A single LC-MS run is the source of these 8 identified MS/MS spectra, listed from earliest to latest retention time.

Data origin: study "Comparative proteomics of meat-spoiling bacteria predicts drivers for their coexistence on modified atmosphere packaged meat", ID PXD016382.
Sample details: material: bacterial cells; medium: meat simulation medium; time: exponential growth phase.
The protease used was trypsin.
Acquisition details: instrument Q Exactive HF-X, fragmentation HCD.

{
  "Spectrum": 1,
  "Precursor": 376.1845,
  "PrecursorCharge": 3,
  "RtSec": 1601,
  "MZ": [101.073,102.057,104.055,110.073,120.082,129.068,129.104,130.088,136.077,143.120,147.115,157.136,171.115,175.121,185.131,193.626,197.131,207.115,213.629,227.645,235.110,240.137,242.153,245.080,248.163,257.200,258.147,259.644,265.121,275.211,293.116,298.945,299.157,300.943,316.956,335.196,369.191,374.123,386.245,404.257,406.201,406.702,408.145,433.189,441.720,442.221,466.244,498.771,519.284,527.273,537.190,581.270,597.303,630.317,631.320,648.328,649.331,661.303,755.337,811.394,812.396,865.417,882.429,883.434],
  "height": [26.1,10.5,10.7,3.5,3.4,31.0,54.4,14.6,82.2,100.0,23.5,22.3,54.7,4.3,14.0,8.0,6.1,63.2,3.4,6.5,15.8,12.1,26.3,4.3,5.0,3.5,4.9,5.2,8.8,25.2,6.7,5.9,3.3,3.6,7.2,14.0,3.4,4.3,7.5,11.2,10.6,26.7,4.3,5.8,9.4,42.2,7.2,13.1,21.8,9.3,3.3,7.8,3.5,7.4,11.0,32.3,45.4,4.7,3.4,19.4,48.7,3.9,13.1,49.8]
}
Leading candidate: M(ox)REIDMSTK, very likely
PTMs: oxidation on M1
Formula: C44H79N13O17S2
Matched intensity: 15%
Backbone bonds with an ion: 6 of 8
Order not fixed by the main ion series: M1-E3
Peaks accounted for:
* 102.057 = imm. E
* 104.055 = imm. M
* 129.104 = y1-18
* 130.088 = y1-17
* 147.115 = y1
* 248.163 = y2
* 335.196 = y3
* 369.191 = b3-64
* 433.189 = b3
* 466.244 = y4
* 581.270 = y5
* 597.303 = b5-64
* 661.303 = b5

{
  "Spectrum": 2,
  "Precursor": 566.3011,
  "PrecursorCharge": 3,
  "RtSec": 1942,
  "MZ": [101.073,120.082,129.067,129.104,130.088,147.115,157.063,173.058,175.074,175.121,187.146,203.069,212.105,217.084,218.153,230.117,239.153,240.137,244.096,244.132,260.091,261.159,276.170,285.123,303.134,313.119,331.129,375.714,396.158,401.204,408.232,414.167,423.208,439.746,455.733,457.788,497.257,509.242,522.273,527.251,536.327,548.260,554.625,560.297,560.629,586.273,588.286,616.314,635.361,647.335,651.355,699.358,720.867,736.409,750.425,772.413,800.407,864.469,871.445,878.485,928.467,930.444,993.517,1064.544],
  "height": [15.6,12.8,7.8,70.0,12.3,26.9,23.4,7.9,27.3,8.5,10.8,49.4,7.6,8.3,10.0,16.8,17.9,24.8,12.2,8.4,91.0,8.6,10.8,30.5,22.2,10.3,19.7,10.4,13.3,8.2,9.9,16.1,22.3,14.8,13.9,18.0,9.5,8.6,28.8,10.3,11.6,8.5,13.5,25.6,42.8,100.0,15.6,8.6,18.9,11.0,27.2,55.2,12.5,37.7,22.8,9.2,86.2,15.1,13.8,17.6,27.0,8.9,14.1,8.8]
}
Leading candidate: QKFTQADGAVDKFNK, near certain
PTMs: none
Formula: C75H117N21O24
Matched intensity: 35%
Backbone bonds with an ion: 11 of 14
Order not fixed by the main ion series: Q1-K2, T4-Q5, G8-A9
Peaks accounted for:
* 101.073 = a1
* 120.082 = imm. F
* 129.104 = y1-18
* 130.088 = y1-17
* 147.115 = y1
* 239.153 = b2-18
* 240.137 = b2-17
* 244.096 = internal ADG
* 244.132 = y2-17
* 261.159 = y2
* 375.714 = y6(2+)
* 401.204 = b7-18(2+)
* 408.232 = y3
* 439.746 = y8(2+)
* 497.257 = y9(2+)
* 536.327 = y4
* 560.297 = precursor-18(3+)
* 560.629 = precursor-17(3+)
* 616.314 = b5-17
* 647.335 = y12(2+)
* 651.355 = y5
* 720.867 = y13(2+)
* 750.425 = y6
* 878.485 = y8
* 930.444 = b9-17
* 993.517 = y9
* 1064.544 = y10

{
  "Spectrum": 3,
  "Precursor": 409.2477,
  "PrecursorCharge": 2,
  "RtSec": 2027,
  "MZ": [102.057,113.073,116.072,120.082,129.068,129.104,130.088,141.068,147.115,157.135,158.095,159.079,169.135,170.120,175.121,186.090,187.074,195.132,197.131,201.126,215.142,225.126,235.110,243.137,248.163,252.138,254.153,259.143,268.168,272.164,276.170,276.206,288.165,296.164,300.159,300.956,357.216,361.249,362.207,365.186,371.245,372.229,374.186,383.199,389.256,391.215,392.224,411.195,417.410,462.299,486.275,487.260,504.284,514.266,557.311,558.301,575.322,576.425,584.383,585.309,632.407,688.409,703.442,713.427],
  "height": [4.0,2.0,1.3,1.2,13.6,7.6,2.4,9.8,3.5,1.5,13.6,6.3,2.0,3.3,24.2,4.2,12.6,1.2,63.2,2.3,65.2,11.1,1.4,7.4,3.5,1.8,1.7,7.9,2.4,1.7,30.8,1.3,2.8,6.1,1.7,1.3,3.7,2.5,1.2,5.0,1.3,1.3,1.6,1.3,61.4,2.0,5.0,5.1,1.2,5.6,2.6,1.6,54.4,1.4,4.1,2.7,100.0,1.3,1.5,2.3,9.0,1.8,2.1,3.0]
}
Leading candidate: NAGITLTK, very likely
PTMs: none
Formula: C35H64N10O12
Matched intensity: 9%
Backbone bonds with an ion: 6 of 7
Order not fixed by the main ion series: G3-I4
Peaks accounted for:
* 129.104 = y1-18
* 130.088 = y1-17
* 147.115 = y1
* 158.095 = a2
* 186.090 = b2
* 248.163 = y2
* 361.249 = y3
* 462.299 = y4
* 632.407 = y6
* 703.442 = y7

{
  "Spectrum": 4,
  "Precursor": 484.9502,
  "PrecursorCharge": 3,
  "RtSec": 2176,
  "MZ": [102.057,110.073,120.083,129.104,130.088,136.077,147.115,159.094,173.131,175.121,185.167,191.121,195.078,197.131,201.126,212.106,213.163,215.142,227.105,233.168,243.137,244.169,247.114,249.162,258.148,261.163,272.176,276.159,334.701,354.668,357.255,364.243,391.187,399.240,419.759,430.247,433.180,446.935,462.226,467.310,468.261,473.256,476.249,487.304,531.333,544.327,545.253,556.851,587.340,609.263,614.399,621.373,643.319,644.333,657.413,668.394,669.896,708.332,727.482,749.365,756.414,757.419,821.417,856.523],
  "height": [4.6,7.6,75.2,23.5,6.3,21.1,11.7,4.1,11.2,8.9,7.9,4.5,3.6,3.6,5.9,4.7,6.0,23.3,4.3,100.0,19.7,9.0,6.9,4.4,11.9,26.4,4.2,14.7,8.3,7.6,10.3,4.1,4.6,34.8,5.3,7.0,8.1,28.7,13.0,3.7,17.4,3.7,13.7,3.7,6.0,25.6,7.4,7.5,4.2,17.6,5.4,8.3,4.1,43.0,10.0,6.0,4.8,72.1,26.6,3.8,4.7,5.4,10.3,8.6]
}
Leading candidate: NPEVDKLIGSKPR, very likely
PTMs: none
Formula: C63H109N19O20
Matched intensity: 13%
Backbone bonds with an ion: 8 of 12
Order not fixed by the main ion series: V4-L7, S10-K11
Peaks accounted for:
* 102.057 = imm. E
* 175.121 = y1
* 195.078 = b2-17
* 212.106 = b2
* 272.176 = y2
* 446.935 = y12(3+)
* 487.304 = y4
* 544.327 = y5
* 556.851 = y10(2+)
* 621.373 = y11(2+)
* 657.413 = y6
* 669.896 = y12(2+)
Likely co-fragmented peptide: FIVM(ox)ADEK (2+), giving y1 147.115, b2 261.163, y2 276.159, y3 391.187, y4 462.226, y5 609.263, y6 708.332, y7 821.417

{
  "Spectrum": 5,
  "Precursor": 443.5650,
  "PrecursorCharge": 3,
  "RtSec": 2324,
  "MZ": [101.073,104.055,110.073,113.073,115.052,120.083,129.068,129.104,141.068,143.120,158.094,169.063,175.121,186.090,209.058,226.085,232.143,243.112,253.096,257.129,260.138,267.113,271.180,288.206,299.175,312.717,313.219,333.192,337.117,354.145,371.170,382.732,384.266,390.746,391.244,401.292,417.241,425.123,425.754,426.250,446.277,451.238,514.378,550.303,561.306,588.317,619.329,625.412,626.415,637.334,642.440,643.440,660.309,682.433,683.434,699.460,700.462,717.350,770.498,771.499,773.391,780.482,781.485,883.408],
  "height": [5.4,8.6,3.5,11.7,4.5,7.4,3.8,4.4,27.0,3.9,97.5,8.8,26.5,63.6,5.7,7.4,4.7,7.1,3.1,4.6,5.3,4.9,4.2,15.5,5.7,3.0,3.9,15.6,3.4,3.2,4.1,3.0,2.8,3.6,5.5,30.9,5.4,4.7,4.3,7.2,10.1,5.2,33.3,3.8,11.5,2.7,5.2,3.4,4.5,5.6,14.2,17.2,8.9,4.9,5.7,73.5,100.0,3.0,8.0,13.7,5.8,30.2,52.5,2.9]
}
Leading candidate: VVHDVSMDLTGR, near certain
PTMs: none
Formula: C55H93N17O19S
Matched intensity: 23%
Backbone bonds with an ion: 8 of 11
Order not fixed by the main ion series: V1-D4
Peaks accounted for:
* 104.055 = imm. M
* 110.073 = imm. H
* 158.094 = y1-17
* 175.121 = y1
* 232.143 = y2
* 333.192 = y3
* 446.277 = y4
* 451.238 = b4
* 550.303 = b5
* 561.306 = y5
* 619.329 = b6-18
* 637.334 = b6
* 883.408 = b8
Likely co-fragmented peptide: NAGQIILR (2+), giving b2 186.090, b3 243.112, y2 288.206, b4 371.170, y3 401.292, y4 514.378, y5 642.440, y6 699.460, y7 770.498

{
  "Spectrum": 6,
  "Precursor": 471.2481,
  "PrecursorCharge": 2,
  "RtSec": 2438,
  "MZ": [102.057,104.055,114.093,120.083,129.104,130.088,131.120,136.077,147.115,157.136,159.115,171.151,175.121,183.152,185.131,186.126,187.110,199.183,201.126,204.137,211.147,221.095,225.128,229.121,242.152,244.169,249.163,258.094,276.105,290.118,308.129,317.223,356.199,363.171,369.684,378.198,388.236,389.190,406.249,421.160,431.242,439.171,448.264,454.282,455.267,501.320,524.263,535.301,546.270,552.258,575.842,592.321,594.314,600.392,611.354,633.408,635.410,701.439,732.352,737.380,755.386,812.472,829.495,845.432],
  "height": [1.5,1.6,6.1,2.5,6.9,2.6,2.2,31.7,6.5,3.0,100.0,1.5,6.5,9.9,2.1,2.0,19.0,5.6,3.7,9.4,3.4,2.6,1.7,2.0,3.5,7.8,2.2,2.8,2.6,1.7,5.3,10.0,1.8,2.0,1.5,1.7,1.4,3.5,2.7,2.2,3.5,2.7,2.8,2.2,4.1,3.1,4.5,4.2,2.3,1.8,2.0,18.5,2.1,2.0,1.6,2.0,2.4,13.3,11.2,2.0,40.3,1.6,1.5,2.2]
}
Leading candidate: SVYGSMLGK, near certain
PTMs: none
Formula: C41H68N10O13S
Matched intensity: 68%
Backbone bonds with an ion: 7 of 8
Order not fixed by the main ion series: S1-V2
Peaks accounted for:
* 104.055 = imm. M
* 129.104 = y1-18
* 130.088 = y1-17
* 136.077 = imm. Y
* 147.115 = y1
* 159.115 = a2
* 186.126 = y2-18
* 187.110 = b2
* 204.137 = y2
* 221.095 = internal YG
* 258.094 = internal GSM-18
* 276.105 = internal GSM
* 290.118 = internal YGS-18
* 308.129 = internal YGS
* 317.223 = y3
* 369.684 = y7-17(2+)
* 378.198 = y7(2+)
* 389.190 = b4-18
* 431.242 = y4-17
* 439.171 = internal YGSM
* 448.264 = y4
* 535.301 = y5
* 592.321 = y6
* 737.380 = y7-18
* 755.386 = y7

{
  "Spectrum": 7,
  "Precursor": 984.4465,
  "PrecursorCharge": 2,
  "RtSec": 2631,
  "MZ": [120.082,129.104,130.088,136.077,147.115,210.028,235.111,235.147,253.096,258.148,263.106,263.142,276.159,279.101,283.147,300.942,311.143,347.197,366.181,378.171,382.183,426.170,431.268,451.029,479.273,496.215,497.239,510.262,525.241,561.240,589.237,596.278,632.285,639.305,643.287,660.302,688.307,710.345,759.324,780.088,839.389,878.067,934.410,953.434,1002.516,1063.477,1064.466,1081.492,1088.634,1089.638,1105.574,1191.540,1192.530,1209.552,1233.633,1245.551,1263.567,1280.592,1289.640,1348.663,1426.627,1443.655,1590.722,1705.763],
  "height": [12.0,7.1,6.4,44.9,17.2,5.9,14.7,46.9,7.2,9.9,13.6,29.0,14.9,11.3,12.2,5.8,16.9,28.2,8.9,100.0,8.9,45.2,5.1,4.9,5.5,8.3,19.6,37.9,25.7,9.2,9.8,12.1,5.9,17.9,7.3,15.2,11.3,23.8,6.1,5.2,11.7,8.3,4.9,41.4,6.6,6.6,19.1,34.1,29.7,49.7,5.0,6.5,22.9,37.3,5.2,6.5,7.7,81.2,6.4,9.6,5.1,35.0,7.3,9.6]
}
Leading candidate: VYDFYAQQNEAEYAEK, near certain
PTMs: none
Formula: C89H122N20O31
Matched intensity: 79%
Backbone bonds with an ion: 14 of 15
Order not fixed by the main ion series: V1-Y2
Peaks accounted for:
* 120.082 = imm. F
* 129.104 = y1-18
* 130.088 = y1-17
* 136.077 = imm. Y
* 147.115 = y1
* 235.111 = internal YA
* 235.147 = a2
* 258.148 = y2-18
* 263.106 = internal DF
* 263.142 = b2
* 276.159 = y2
* 279.101 = internal YD
* 283.147 = internal FY-28
* 311.143 = internal FY
* 347.197 = y3
* 378.171 = b3
* 382.183 = internal FYA
* 426.170 = internal YDF
* 510.262 = y4
* 525.241 = b4
* 589.237 = internal YDFY
* 596.278 = y10-18(2+)
* 632.285 = y11-17(2+)
* 639.305 = y5
* 688.307 = b5
* 710.345 = y6
* 839.389 = y7
* 953.434 = y8
* 1063.477 = y9-18
* 1064.466 = y9-17
* 1081.492 = y9
* 1191.540 = y10-18
* 1192.530 = y10-17
* 1209.552 = y10
* 1263.567 = y11-17
* 1280.592 = y11
* 1426.627 = y12-17
* 1443.655 = y12
* 1590.722 = y13
* 1705.763 = y14

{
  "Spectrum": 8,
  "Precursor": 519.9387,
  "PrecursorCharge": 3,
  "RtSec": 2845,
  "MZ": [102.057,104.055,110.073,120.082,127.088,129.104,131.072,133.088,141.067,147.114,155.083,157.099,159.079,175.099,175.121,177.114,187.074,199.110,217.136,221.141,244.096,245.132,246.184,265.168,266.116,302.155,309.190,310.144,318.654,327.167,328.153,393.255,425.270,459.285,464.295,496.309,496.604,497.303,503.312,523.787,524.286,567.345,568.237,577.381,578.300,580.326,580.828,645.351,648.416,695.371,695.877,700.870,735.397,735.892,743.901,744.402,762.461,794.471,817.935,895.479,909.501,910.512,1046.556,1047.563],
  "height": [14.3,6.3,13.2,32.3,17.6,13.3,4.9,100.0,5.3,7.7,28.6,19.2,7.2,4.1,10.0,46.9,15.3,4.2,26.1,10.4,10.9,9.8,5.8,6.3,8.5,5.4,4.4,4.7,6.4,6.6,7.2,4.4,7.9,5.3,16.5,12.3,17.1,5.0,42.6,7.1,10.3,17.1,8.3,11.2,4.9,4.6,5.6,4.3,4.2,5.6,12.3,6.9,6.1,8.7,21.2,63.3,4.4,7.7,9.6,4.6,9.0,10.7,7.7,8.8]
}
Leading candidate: MGHNQLDNAIAFVK, very likely
PTMs: none
Formula: C68H108N20O20S
Matched intensity: 15%
Backbone bonds with an ion: 8 of 13
Order not fixed by the main ion series: M1-Q5, L6-D7
Peaks accounted for:
* 104.055 = imm. M
* 110.073 = imm. H
* 120.082 = imm. F
* 129.104 = y1-18
* 147.114 = y1
* 246.184 = y2
* 393.255 = y3
* 464.295 = y4
* 568.237 = b5
* 577.381 = y5
* 648.416 = y6
* 762.461 = y7
Likely co-fragmented peptide: VGEGPFPTELHDNIAAHIR (4+), giving b2 157.099, y1 175.121, y3 425.270, y5 567.345, y7 794.471, y8 909.501, y9 1046.556